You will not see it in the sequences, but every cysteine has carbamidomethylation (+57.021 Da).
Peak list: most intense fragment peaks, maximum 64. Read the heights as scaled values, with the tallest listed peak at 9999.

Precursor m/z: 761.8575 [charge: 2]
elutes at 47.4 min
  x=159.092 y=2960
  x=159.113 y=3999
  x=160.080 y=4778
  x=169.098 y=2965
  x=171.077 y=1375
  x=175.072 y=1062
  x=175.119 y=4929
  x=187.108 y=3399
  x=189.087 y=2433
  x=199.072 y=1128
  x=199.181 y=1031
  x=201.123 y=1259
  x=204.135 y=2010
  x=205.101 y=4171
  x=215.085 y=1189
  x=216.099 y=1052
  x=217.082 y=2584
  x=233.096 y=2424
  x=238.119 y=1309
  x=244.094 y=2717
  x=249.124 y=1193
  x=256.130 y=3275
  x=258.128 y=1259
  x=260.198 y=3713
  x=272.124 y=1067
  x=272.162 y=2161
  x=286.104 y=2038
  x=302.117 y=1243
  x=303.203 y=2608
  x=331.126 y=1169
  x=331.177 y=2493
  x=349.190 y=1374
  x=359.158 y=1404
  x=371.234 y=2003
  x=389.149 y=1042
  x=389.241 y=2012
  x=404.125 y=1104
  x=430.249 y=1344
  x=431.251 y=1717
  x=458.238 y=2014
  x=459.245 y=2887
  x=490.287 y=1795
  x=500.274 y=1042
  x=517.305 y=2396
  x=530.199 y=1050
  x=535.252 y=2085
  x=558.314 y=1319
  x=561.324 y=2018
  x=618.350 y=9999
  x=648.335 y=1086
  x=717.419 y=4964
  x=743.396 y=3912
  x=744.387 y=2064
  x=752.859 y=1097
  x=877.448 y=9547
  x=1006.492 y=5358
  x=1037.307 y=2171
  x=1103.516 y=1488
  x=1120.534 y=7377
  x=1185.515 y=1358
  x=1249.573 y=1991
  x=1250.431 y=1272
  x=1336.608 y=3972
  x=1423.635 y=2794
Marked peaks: [(260.198, "y2"), (389.241, "y3"), (517.305, "y4"), (618.350, "y5"), (717.419, "y6"), (877.448, "y7"), (1006.492, "y8"), (1120.534, "y9"), (1249.573, "y10"), (1336.608, "y11"), (1423.635, "y12"), (187.108, "b2"), (371.234, "y3-H2O"), (500.274, "y4-NH3"), (1103.516, "y9-NH3"), (169.098, "b2-H2O"), (256.130, "b3-H2O"), (159.113, "a2"), (752.859, "p-H2O^2"), (175.072, "int(SS)"), (189.087, "int(SE-CO)"), (199.072, "int(SE-H2O)"), (201.123, "int(VT)"), (216.099, "int(EN-CO)"), (217.082, "int(SE)"), (244.094, "int(EN)"), (331.126, "int(SEN)"), (359.158, "int(TQE)"), (389.149, "int(ECV)"), (404.125, "int(NEC)")]
Sequences that fit:
1. VSSENECVTQELK 0.99
Chemical formula: C61H103N17O26S; Calculated monoisotopic mass: 1521.6981 Da; Share of listed intensity explained: 56%; Bonds covered: 11 of 12; Neutral mass: 1521.700 Da; Stretches of unproven order: L12-K13

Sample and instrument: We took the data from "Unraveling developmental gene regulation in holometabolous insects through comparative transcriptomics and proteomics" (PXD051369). The biological source of the sample is Bombyx mori. Recorded for this sample: material: whole animal; time: pupa, day 3 post-pupation; stage: pupa. Enzyme used for proteolysis: trypsin. Note that the data were acquired on Orbitrap Exploris 480 with HCD fragmentation.